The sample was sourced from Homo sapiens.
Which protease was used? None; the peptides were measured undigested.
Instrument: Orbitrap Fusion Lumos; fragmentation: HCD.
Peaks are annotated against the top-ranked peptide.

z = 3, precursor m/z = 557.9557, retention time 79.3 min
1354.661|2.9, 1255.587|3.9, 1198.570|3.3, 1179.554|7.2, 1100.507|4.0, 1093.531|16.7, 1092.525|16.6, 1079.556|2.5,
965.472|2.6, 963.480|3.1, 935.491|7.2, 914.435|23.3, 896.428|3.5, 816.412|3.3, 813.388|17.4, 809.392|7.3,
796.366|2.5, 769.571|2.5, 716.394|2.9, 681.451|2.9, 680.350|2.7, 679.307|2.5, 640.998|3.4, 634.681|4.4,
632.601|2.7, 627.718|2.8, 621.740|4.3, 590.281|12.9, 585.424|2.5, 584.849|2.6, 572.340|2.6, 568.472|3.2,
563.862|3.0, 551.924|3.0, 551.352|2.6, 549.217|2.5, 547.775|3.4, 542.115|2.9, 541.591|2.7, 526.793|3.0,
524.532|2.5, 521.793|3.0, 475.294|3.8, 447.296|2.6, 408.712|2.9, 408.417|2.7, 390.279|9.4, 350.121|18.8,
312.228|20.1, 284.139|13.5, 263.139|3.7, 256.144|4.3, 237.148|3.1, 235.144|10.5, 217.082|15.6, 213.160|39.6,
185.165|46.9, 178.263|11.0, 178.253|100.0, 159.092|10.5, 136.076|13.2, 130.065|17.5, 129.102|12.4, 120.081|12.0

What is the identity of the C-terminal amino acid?
Serine [S].

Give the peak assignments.
813.388 = y6, 914.435 = y7 +T, 1100.507 = y8 +W, 213.160 = b2 +LV, 312.228 = b3 +V, 475.294 = b4 +Y, 572.340 = b5 +P, 217.082 = y2-18, 796.366 = y6-17, 896.428 = y7-18, 1179.554 = y9-18, 590.281 = y9-18^2, 185.165 = a2, 447.296 = a4, 235.144 = internal VY-28, 256.144 = internal PW-28, 263.139 = internal VY, 284.139 = internal PW, 816.412 = internal PWTQRF, 120.081 = immonium F, 136.076 = immonium Y, 159.092 = immonium W

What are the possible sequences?
LVVYPWTQRFFES, near certain

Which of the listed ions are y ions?
y6, y7 and y8.

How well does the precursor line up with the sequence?
From the calculated m/z, 557.9558, an error of -0.2 ppm follows.

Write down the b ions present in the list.
b2, b3, b4 and b5.